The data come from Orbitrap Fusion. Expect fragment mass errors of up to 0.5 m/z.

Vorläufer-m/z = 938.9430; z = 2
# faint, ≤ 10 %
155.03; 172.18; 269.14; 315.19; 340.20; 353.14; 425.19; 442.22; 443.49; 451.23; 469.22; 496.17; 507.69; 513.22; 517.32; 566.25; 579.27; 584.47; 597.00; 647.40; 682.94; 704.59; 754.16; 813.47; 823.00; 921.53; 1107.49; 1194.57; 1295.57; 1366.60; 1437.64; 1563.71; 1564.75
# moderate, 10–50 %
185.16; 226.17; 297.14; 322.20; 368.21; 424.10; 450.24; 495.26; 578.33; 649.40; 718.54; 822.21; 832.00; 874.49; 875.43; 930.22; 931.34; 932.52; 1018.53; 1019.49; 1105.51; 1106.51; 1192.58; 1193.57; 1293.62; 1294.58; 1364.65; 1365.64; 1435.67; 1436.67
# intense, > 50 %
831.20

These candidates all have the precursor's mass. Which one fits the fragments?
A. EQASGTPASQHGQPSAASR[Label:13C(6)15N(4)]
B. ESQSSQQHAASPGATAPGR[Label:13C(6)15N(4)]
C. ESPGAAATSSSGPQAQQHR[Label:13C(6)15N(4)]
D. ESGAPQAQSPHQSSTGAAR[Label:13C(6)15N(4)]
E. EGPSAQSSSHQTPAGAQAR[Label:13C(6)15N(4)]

Candidate C, ESPGAAATSSSGPQAQQHR[Label:13C(6)15N(4)]. b and y ions matched: 2 for A, 7 for B, 23 for C, 6 for D and 11 for E.

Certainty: very strong, 99%
Identified fragments: {"185.16": "y1", "297.14": "b3-NH3", "322.20": "y2", "353.14": "b4-H2O", "424.10": "b5-H2O", "442.22": "b5", "450.24": "y3", "495.26": "b6-H2O", "513.22": "b6", "566.25": "b7-H2O", "578.33": "y4", "579.27": "y4 13C", "597.00": "y11++", "647.40": "y12++", "649.40": "y5", "682.94": "y13++", "718.54": "y14++", "831.20": "y17++", "874.49": "y7", "875.43": "y7 13C", "930.22": "precursor-H2O++", "931.34": "y8", "932.52": "y8 13C", "1018.53": "y9", "1019.49": "y9 13C", "1105.51": "y10", "1106.51": "y10 13C", "1192.58": "y11", "1193.57": "y11 13C", "1293.62": "y12", "1294.58": "y12 13C", "1364.65": "y13", "1365.64": "y13 13C", "1435.67": "y14", "1436.67": "y14 13C", "1563.71": "y16", "1564.75": "y16 13C"}